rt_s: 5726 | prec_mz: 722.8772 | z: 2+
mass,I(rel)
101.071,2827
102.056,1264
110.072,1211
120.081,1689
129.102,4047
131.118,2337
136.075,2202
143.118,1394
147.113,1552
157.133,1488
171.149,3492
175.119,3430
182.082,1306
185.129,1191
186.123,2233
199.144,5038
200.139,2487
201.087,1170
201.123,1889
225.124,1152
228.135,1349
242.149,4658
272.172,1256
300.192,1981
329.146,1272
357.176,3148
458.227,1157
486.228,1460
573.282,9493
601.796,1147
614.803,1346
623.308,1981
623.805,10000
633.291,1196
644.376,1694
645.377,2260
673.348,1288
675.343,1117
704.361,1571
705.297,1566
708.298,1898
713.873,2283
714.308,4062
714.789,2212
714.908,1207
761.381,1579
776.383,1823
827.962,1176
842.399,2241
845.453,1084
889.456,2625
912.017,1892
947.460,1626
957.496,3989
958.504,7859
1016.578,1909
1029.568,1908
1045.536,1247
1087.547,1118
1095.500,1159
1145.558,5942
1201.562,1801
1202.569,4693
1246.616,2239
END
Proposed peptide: VVTPTWKEEAER
How sure: 99%
Modified residues: none
Molecular formula: C64H101N17O21
Monoisotopic mass: 1443.7358 Da
Precursor error: +2.8 ppm
Share of listed intensity explained: 36%
Cleavage: one end was not made by the enzyme
Fragment assignments: 623.805 y10 2+, 573.282 y9 2+, 1145.558 y9, 199.144 b2, 171.149 a2, 175.119 y1, 713.873 parent-H2O 2+, 1246.616 y10, 300.192 b3, 947.460 y7, 761.381 y6, 486.228 y4-H2O, 614.803 y10-H2O 2+, 673.348 y11 2+, 102.056 Imm-E, 633.291 y5, 458.227 KEEA internal

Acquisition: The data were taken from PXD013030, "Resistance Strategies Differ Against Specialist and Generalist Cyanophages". Sample conditions: organism: Synechococcus; treatment: cyanophage infection. Proteins were digested with trypsin. Setup: Q Exactive, HCD.